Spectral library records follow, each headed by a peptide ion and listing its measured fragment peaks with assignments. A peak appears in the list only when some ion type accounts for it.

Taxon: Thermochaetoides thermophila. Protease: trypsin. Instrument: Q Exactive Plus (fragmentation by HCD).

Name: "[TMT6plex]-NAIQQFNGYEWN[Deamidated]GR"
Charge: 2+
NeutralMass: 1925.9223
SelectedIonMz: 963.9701
Mz: [136.075, 158.092, 159.091, 175.119, 215.113, 230.170, 232.140, 316.217, 329.156, 330.139, 344.212, 347.166, 387.254, 415.249, 500.338, 516.218, 528.333, 533.245, 628.397, 656.392, 662.290, 756.457, 784.450, 882.375, 903.519, 931.519, 954.962, 955.454, 979.386, 996.415, 1045.563, 1102.581, 1143.483, 1237.649, 1254.519, 1265.641, 1271.544, 1377.664, 1382.575, 1394.689, 1399.598, 1512.682, 1513.680, 1583.716, 1584.726, 1695.797]
relInt: [3, 4, 4, 9, 5, 21, 100, 5, 5, 5, 18, 19, 9, 31, 5, 4, 25, 13, 3, 18, 2, 4, 18, 4, 2, 8, 2, 14, 2, 5, 7, 6, 7, 3, 3, 6, 4, 3, 5, 10, 7, 5, 6, 3, 4, 6]
ion: ["Y immonium", "y1-NH3", "W immonium", "y1", "y2-NH3", "intact tag", "y2", "a1", "y3-H2O", "y3-NH3", "b1", "y3", "a2", "b2", "a3", "y4-NH3", "b3", "y4", "a4", "b4", "y5", "a5", "b5", "y7", "a6", "b6", "parent-H2O^2", "parent-NH3^2", "y8-NH3", "y8", "b7", "b8", "y9", "a9", "y10-NH3", "b9", "y10", "b10-NH3", "y11-NH3", "b10", "y11", "y12", "y12 iso1", "y13", "y13 iso1", "b12"]
Probability: 0.99

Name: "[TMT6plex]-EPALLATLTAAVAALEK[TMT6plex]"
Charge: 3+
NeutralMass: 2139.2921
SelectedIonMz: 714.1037
Mz: [230.170, 376.274, 505.317, 618.401, 640.384, 689.437, 753.469, 760.473, 824.503, 859.540, 907.545, 925.551, 930.574, 1281.755]
relInt: [24, 100, 84, 59, 43, 84, 28, 68, 47, 35, 35, 26, 16, 18]
ion: ["intact tag", "y1", "y2", "y3", "b4", "y4", "b5", "y5", "b6", "y6", "b7-H2O", "b7", "y7", "b11"]
Probability: 0.99

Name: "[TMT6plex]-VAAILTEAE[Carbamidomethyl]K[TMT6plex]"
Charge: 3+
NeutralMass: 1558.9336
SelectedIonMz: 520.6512
Mz: [102.055, 173.092, 183.076, 187.144, 197.128, 201.087, 203.102, 213.087, 215.139, 230.170, 231.097, 272.668, 301.243, 302.133, 329.238, 400.274, 443.317, 471.312, 514.648, 544.329, 545.310, 556.401, 562.339, 584.396, 615.366, 633.376, 669.486, 697.480, 744.408, 762.419, 780.518, 798.528, 845.455, 846.443, 863.466, 909.563, 927.572, 976.548]
relInt: [6, 3, 2, 1, 7, 2, 7, 3, 2, 12, 9, 2, 1, 1, 4, 8, 2, 56, 2, 6, 2, 6, 43, 100, 2, 56, 1, 39, 5, 22, 16, 8, 2, 2, 17, 2, 2, 1]
ion: ["E immonium", "int. EA-CO", "int. EA-H2O", "int. LT-CO", "int. LT-H2O", "int. EA", "int. TE-CO", "int. TE-H2O", "int. LT", "intact tag", "int. TE", "y2-H2O^2", "a1", "int. TEA", "b1", "b2", "a3", "b3", "parent-H2O^3", "y2-H2O", "y2-NH3", "a4", "y2", "b4", "y3-H2O", "y3", "a5", "b5", "y4-H2O", "y4", "b6-H2O", "b6", "y5-H2O", "y5-NH3", "y5", "b7-H2O", "b7", "y6"]
Probability: 0.90

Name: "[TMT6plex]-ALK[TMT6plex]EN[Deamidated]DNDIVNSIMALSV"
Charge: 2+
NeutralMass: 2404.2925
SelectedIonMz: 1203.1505
Mz: [203.084, 205.117, 230.169, 273.211, 297.155, 301.206, 315.164, 316.168, 727.896, 736.902, 771.547, 777.430, 786.437, 834.948, 843.457, 877.968, 886.973, 900.589, 934.510, 943.515, 1000.523, 1001.027, 1009.035, 1015.614, 1036.047, 1044.558, 1101.104, 1130.638, 1359.715, 1472.797, 1571.861, 1685.892, 1772.927]
relInt: [6, 6, 12, 3, 3, 4, 3, 6, 4, 44, 8, 6, 38, 4, 53, 75, 100, 8, 62, 47, 7, 12, 58, 19, 7, 32, 4, 7, 13, 6, 6, 3, 3]
ion: ["int. MA", "y2", "intact tag", "a1", "int. NSI-H2O", "b1", "int. NSI", "int. IMA", "b9-H2O^2", "b9^2", "b3", "b10-H2O^2", "b10^2", "b11-NH3^2", "b11^2", "b12-H2O^2", "b12^2", "b4", "b13-H2O^2", "b13^2", "b14-NH3^2", "b14-NH3^2 iso1", "b14^2", "b5", "b15-NH3^2", "b15^2", "b16^2", "b6", "b8", "b9", "b10", "b11", "b12"]
Probability: 0.99